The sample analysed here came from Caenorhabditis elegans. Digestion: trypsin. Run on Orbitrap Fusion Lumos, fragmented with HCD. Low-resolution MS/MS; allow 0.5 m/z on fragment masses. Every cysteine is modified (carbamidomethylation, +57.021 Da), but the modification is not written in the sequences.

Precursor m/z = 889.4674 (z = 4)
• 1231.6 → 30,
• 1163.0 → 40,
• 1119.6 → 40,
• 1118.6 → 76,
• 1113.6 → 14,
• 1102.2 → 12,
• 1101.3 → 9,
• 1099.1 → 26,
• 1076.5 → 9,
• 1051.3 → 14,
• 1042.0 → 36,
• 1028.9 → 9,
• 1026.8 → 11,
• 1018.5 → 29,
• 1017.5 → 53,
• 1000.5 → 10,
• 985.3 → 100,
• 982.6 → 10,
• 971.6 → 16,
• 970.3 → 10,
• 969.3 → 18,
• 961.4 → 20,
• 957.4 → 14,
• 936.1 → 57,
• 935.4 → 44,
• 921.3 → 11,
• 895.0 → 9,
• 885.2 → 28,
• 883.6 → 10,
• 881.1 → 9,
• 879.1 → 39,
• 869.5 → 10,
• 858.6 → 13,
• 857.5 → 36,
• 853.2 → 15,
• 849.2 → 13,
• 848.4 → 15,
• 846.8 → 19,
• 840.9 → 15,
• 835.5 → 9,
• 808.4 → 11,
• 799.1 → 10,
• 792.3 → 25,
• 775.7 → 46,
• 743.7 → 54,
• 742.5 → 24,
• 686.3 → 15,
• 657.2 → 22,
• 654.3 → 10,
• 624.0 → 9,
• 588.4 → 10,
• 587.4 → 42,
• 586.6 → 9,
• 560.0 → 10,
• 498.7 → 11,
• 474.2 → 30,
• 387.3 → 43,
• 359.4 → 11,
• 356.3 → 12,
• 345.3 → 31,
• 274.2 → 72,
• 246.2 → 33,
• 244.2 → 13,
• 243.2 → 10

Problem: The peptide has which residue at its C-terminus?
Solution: That is arginine (R).

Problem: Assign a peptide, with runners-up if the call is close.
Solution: CIIPNEKKQSGMIDAALVLNQLTCNGVLEGIR
ID confidence: near certain

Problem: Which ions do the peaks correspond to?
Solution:
246.2,a2+
274.2,b2+
345.3,y3+
387.3,b3+
474.2,y4+
560.0,y10++
586.6,b16+++
587.4,y5+
588.4,y5+ 13C
686.3,y6+
775.7,b21+++
857.5,y8+
858.6,y8+ 13C
879.1,b16++
885.2,parent-H2O++++
935.4,b17++ or y17++
985.3,b18++
1000.5,y9-NH3+
1017.5,y9+
1018.5,y9+ 13C
1042.0,b19++
1118.6,y10+
1119.6,y10+ 13C
1163.0,b21++
1231.6,y11+

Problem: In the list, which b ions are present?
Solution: b2, b3, b16, b18, b19 and b21.

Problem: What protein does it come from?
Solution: Myosin-1 (myo-1, P02567), residues 677 to 708 (not unique: other genes encoding it, 1).

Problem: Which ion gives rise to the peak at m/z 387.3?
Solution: At m/z 387.3 the ion is b3+, which denotes the first 3 residues (CII), charge 1+.

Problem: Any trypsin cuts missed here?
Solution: 2, located after K7 and K8.